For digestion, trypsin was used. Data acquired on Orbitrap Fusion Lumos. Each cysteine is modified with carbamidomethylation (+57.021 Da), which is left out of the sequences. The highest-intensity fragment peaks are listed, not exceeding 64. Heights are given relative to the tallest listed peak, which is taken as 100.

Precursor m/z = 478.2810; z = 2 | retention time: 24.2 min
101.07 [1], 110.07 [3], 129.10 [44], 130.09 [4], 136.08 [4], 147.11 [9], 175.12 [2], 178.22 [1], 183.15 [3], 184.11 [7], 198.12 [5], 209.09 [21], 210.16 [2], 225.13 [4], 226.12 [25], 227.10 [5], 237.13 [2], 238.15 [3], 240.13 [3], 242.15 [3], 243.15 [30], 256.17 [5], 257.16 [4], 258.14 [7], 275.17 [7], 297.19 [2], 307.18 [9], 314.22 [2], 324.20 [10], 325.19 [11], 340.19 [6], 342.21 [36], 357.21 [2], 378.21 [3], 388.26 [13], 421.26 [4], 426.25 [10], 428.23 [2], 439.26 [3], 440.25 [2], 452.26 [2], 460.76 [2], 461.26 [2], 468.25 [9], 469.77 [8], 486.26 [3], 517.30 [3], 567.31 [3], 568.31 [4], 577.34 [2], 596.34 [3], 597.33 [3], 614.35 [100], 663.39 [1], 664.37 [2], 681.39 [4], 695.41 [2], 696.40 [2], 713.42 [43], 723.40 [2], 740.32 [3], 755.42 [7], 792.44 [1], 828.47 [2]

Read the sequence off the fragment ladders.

For precursor m/z 478.2810 and charge 2+: neutral mass 954.547 Da.

From a start of water plus a proton (19.018), the y ions read from the C-terminal end:
y1 147.11: +128.09 = K
y2 275.17: +128.06 = Q
y3 388.26: +113.09 = L/I
y4 517.30: +129.04 = E
y5 614.35: +97.05 = P
y6 713.42: +99.07 = V
Interval from the last y ion to the full peptide (MH+): 242.13 = a gap, perhaps E + L/I, or K + N

b ladder as read from the N-terminus, with a proton (1.007) as the base:
b2 243.15: +242.14 = a gap, perhaps E + L/I, or K + N
b3 342.21: +99.06 = V
b5 568.31: +226.10 = a gap, perhaps E + P
b6 681.39: +113.08 = L/I
The whole peptide (MH+ - H2O) lies 256.15 above the last b ion, matching a gap, perhaps K + Q

These steps get as far as [242.14]VPELQK, leaving the gaps open. Leu and Ile weigh the same, so both are written L.

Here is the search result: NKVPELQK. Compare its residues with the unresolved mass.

NK accounts for the 242.14 gap (calc. 242.138).
Peptide mass: 954.550 Da (calculated).

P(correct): 0.99
Annotated peaks:
mz,ion
101.07,Q immonium
129.10,y1-H2O+
130.09,y1-NH3+
147.11,y1+
209.09,PE-H2O internal
225.13,b2-H2O+
226.12,b2-NH3+
227.10,PE internal
242.15,LQ internal
243.15,b2+
257.16,y2-H2O+
258.14,y2-NH3+
275.17,y2+
314.22,a3+
324.20,b3-H2O+
325.19,b3-NH3+
340.19,PEL internal
342.21,b3+
357.21,y6++
388.26,y3+
421.26,y7++
439.26,VPEL internal
468.25,PELQ internal
469.77,precursor-NH3++
517.30,y4+
568.31,b5+
596.34,y5-H2O+
597.33,y5-NH3+
614.35,y5+
663.39,b6-H2O+
664.37,b6-NH3+
681.39,b6+
695.41,y6-H2O+
713.42,y6+